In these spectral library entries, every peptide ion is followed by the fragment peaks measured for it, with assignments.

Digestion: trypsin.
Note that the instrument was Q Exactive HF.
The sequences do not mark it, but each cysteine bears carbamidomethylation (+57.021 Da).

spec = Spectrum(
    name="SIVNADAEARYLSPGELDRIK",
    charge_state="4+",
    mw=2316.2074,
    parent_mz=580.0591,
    x=[158.091, 169.096, 173.128, 186.086, 186.124, 187.071, 197.091, 201.123, 214.118, 240.133, 284.123, 285.156, 416.298, 464.265, 531.322, 644.403, 689.970, 759.420, 759.912, 760.435, 813.411, 824.438, 830.464, 850.961, 859.462, 907.977, 916.979, 927.525, 943.992, 952.493, 1009.513, 1011.034, 1014.561, 1091.500],
    rel=[95, 37, 999, 99, 24, 24, 34, 291, 133, 24, 26, 23, 47, 198, 39, 49, 32, 105, 52, 32, 31, 48, 172, 33, 175, 36, 196, 249, 33, 146, 88, 76, 91, 47],
    ann=["NA-CO internal", "", "a2", "NA internal", "VN-CO internal", "AD internal", "", "b2", "VN internal", "", "PGE internal", "VNA internal", "y3", "y8^2", "y4", "y5", "", "y13^2", "", "", "", "", "y7", "y15-NH3^2", "y15^2", "y16-H2O^2", "y16^2", "y8", "y17-NH3^2", "y17^2", "y18^2", "", "y9", ""]
)
Probability correct: 0.99